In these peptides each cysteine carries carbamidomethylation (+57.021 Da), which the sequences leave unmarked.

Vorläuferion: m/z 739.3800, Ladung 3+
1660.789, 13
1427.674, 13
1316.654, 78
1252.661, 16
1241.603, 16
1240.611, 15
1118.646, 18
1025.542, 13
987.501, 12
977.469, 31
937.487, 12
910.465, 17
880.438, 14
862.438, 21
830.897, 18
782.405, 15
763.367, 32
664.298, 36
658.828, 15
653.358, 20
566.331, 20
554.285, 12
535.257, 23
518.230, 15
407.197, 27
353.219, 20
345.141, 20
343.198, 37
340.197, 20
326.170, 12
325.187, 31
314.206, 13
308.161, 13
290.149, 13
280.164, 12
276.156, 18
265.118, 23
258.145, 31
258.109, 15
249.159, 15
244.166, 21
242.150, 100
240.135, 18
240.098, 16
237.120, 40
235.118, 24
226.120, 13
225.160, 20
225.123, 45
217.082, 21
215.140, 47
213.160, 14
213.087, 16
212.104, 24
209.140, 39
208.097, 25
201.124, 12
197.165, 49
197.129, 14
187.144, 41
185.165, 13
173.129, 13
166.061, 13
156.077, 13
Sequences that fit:
1. LQTLVSEQPNKDVVEQMEK at M+1, probability 0.90
Calculated monoisotopic mass: 2214.1202 Da | Intensity explained: 61% | Bond coverage: 12 of 18 | From protein: Kinectin (KTN1, Q86UP2) | Protein positions: 717-735 | Order not fixed by the main ion series: L1-Q2, S6-Q8, P9-K11, E18-K19
Identified fragments:
y2 276.156
y3 407.197
y4 535.257
y5 664.298
y6 763.367
y7 862.438
y8 977.469
y11 1316.654
y11++ 658.828
y14 1660.789
y14++ 830.897
y15++ 880.438
y17++ 987.501
b2 242.150
b3 343.198
y2-H2O 258.145
y4-NH3 518.230
y12-NH3 1427.674
b2-NH3 225.123
b3-H2O 325.187
b3-NH3 326.170
LV-CO internal 185.165
TL-CO internal 187.144
TL-H2O internal 197.129
PN internal 212.104
LV internal 213.160
TL internal 215.140
SE internal 217.082
QP internal 226.120
EQ-H2O internal 240.098
EQ internal 258.109
TLV internal 314.206
PNK internal 340.197
SEQ internal 345.141

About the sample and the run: The sample material stems from Homo sapiens. Conditions of this sample: material: colon mucosa biopsy (sigmoid); clinical group: ulcerative colitis (non-inflamed tissue); method: nanoLC C18, Q Exactive Plus, positive DDA, label-free. Digested with trypsin. Peptide fragmentation: HCD.